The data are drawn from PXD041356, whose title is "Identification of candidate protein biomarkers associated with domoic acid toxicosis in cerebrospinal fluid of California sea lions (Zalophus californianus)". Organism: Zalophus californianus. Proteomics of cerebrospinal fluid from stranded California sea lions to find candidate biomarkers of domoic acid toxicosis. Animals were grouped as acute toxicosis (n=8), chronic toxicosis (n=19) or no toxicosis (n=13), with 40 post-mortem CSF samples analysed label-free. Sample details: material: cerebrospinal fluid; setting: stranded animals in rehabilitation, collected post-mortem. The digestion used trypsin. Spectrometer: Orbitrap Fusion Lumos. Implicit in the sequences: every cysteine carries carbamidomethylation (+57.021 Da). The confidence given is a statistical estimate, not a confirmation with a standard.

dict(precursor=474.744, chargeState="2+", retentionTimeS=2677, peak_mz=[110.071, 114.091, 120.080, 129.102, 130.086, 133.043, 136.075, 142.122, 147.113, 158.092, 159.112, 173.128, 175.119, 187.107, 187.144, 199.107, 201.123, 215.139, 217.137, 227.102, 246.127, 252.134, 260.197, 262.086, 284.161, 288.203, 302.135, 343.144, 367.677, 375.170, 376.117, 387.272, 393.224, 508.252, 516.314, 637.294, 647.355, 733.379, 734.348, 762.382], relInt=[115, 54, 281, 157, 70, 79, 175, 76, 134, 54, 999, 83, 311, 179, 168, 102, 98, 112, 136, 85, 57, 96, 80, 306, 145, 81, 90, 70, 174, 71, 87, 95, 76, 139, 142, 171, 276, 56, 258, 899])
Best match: LTPEDFAR
Posterior probability: 0.99
Theoretical neutral mass: 947.4712 Da | Intensity explained: 26% | Cleavages seen: 5 of 7 | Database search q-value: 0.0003 | Protein: Vacuolar protein sorting-associated protein VTA1 homolog (VTA1, A0A6J2DSB5) | Location: 263-270 | Taxon: Zalophus californianus | Neutral mass: 947.473 Da
Interpreted peaks: y1 at 175.119 | imm(F) at 120.080 | y6 at 734.348 | y6 2+ at 367.677 | y5 at 637.294 | a2 at 187.144 | y4 at 508.252 | b2 at 215.139 | y3 at 393.224 | y1-NH3 at 158.092